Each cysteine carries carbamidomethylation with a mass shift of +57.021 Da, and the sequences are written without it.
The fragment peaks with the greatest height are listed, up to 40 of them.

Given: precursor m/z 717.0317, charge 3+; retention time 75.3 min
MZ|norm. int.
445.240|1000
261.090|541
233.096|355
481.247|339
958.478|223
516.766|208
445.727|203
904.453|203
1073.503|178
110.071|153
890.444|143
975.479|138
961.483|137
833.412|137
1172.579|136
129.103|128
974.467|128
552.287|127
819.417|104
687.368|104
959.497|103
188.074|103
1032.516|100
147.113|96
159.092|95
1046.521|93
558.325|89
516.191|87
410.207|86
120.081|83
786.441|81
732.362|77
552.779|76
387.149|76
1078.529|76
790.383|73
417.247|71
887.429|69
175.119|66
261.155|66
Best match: [Formyl]-LAQQHAAAAAAAAAATNQQGSAK
Match confidence: 25%
Lower-ranked matches: -
Peak labels:
147.113	y1
732.362	y7
833.412	y8
904.453	y9
975.479	y10
1046.521	y11
819.417	b8
410.207	b8++
890.444	b9
445.727	b9++
961.483	b10
481.247	b10++
1032.516	b11
516.766	b11++
552.287	b12++
129.103	y1-H2O
887.429	y9-NH3
110.071	immonium H

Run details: organism=Mus musculus. Immunoprecipitation of tagged baits from transfected human 293 cells; in-gel or FASP trypsin digestion; nanoLC on 50 cm EASY-Spray C18 column, 190 min gradient; Orbitrap Fusion Lumos DDA or Orbitrap Exploris 480 DIA; MaxQuant. The sample: strain: Flp-In T-REx 293; material: cells; genotype: TBLR1 knockout; treatment: bait: wild-type TBLR1-mCherry. Cleavage enzyme: trypsin. Acquired with HCD fragmentation.